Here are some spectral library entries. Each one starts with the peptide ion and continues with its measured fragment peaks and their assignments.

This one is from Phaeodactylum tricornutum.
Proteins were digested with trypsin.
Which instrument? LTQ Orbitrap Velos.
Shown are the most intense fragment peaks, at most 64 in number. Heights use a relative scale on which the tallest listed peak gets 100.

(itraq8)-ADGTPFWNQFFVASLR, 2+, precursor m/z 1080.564
112.087: 7 imm. R-NH3
139.086: 6
141.101: 10
143.101: 10
145.106: 16
147.109: 10
158.092: 11 y1-NH3+
159.092: 28 imm. W
161.110: 6
163.111: 7
175.119: 63 y1+
201.184: 48
203.183: 10
205.190: 13
217.134: 25 internal PF-CO
219.194: 24
243.108: 18 internal NQ
245.128: 23 internal PF
271.176: 11 y2-NH3+
276.136: 6 internal QF
288.203: 13 y2+
301.130: 12 internal WN
304.227: 15
305.210: 19 whole tag
348.253: 10 a1+
358.209: 7 y3-NH3+
375.235: 19 y3+
376.247: 79 b1+
390.177: 14 internal NQF
393.273: 11
419.287: 6
423.201: 10 internal QFF
429.191: 10 internal WNQ
431.207: 17 internal PFW
446.272: 22 y4+
491.275: 100 b2+
537.244: 8 internal NQFF
545.249: 19 internal PFWN
545.343: 14 y5+
548.297: 35 b3+
562.278: 9
605.313: 17
621.348: 30 a4+
631.334: 17 b4-H2O+
649.342: 39 b4+
656.281: 6
673.312: 18 internal PFWNQ
674.304: 6
692.408: 21 y6+
820.377: 13 internal PFWNQF
839.477: 17 y7+
840.470: 8
865.471: 10 a6+
893.463: 25 b6+
967.553: 14
1064.567: 7
1267.656: 24 y10+
1414.725: 8 y11+
1415.748: 7
1511.781: 73 y12+
1652.850: 11
1669.851: 39 y14+
1784.879: 10 y15+
1855.911: 19 b14-NH3+
Estimated probability: 99%

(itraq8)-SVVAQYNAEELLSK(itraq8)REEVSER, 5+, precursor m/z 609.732
101.071: 7 imm. Q
136.076: 30 imm. Y
175.119: 6 y1+
200.103: 15 internal AQ
219.195: 7
221.194: 6
227.103: 11
295.692: 12
305.210: 8 whole tag
331.212: 17
338.202: 6
364.201: 7
374.232: 10
380.746: 13
392.241: 22 b1+
418.291: 6
420.743: 13
451.316: 32
473.299: 8 b2-H2O+
491.310: 80 b2+
499.824: 7
524.786: 7
533.790: 50
546.353: 8
580.357: 15
584.315: 7
584.876: 24
588.020: 9
590.378: 64 b3+
592.305: 6
592.558: 8
592.809: 8
593.665: 12 y12+++
614.383: 6
636.681: 21 y13+++
645.882: 9
658.409: 11
659.437: 16
660.360: 37 y14+++
661.419: 20 b4+
675.395: 12
692.704: 8
693.411: 6
698.375: 72 y15+++
715.432: 7
727.395: 19
732.416: 8
747.055: 8
752.729: 100 y16+++
758.947: 11
760.487: 40
789.487: 23 b5+
789.742: 38
790.398: 25
795.416: 45 y17+++
807.415: 13
807.749: 26
813.420: 9
819.094: 45 y18+++
823.476: 9
852.117: 7 y19+++
986.580: 21
1066.577: 12 b7+
1099.671: 7
Estimated probability: 99%

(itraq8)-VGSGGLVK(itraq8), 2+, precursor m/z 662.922
110.071: 14
129.102: 5
130.086: 6
136.075: 8
139.087: 14
141.094: 26
143.101: 28
145.109: 29
147.109: 25
149.116: 16
155.050: 9
157.097: 17
158.081: 18
159.104: 28
160.088: 10
161.110: 39
162.094: 18
162.114: 45
163.110: 13
165.118: 8
175.119: 21
188.111: 7
201.097: 13
201.183: 100
203.183: 51
205.190: 31
215.122: 5
219.194: 60
221.194: 31
223.201: 17
233.131: 7
276.166: 9
304.227: 14
305.209: 45 whole tag
332.199: 8
362.233: 6
372.188: 7
376.282: 23 a1+
387.170: 5
404.278: 100 b1+
444.190: 9
451.315: 63 y1+
461.300: 24 b2+
476.300: 6
477.305: 13
520.341: 5 a3+
530.323: 5 b3-H2O+
541.327: 6
548.329: 11 b3+
550.384: 18 y2+
587.340: 8 b4-H2O+
605.355: 20 b4+
617.358: 8
620.316: 7
634.379: 10
703.385: 5
747.465: 17 a6+
775.457: 34 b6+
777.518: 7 y5+
874.528: 18 b7+
921.563: 20 y7+
1020.633: 37
1106.657: 7
1162.741: 5
Estimated probability: 99%